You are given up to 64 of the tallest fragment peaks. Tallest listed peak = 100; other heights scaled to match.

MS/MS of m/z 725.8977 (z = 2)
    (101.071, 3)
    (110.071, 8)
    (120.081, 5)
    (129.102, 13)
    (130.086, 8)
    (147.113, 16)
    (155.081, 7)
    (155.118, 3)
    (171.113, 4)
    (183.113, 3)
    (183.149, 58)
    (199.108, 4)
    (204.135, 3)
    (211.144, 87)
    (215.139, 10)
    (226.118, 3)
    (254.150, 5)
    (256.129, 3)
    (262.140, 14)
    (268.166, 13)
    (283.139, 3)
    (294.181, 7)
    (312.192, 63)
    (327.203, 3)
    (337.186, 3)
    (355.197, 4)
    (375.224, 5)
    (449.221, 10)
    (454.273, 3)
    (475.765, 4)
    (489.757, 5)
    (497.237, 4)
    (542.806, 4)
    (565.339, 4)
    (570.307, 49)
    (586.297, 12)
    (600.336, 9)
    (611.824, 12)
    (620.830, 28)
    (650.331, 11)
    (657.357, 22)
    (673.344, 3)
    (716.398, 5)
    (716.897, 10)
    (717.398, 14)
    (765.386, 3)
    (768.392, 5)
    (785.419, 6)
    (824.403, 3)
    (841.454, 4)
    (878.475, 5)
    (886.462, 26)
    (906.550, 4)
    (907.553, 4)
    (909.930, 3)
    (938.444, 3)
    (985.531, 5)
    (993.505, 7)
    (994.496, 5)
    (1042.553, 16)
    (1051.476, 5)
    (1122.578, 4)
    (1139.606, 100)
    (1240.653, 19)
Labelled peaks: y1 +K = 147.113; y2 +D = 262.140; y3 +I = 375.224; y5 +PQ = 600.336; y6 +G = 657.357; y7 +Q = 785.419; y8 +T = 886.462; y9 +V = 985.531; y10 +G = 1042.553; y11 +P = 1139.606; y11++ = 570.307; y12 +T = 1240.653; y12++ = 620.830; b2 +PL = 211.144; b3 +T = 312.192; b6 +PGV = 565.339; y1-H2O = 129.102; y1-NH3 = 130.086; y7-NH3 = 768.392; y11-NH3 = 1122.578; y12-H2O++ = 611.824; b3-H2O = 294.181; a2 = 183.149; prec-H2O++ = 716.897; PG internal = 155.081; TP-CO internal = 171.113; TP internal = 199.108; LT internal = 215.139; PQ internal = 226.118; PGV internal = 254.150; TPG internal = 256.129; QGP internal = 283.139; TPGV internal = 355.197; imm(Q) = 101.071; prec-H2O++ 13C = 717.398
Best candidate: PLTPGVTQGPQIDK
ID confidence: 0.99
Lower-ranked matches: -
PTMs: none
Calculated monoisotopic mass: 1449.7827 Da
Precursor error: -1.3 ppm
Bond coverage: 11 of 13
Source protein: Aldehyde dehydrogenase 1A1 (ALDH1A1, P00352)
Protein positions: 335-348
Species: Homo sapiens
Precursor neutral mass: 1449.781 Da

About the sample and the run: The material is from Homo sapiens. Recorded for this sample: method: Q Exactive, LC-MS/MS. The data were collected using HCD fragmentation.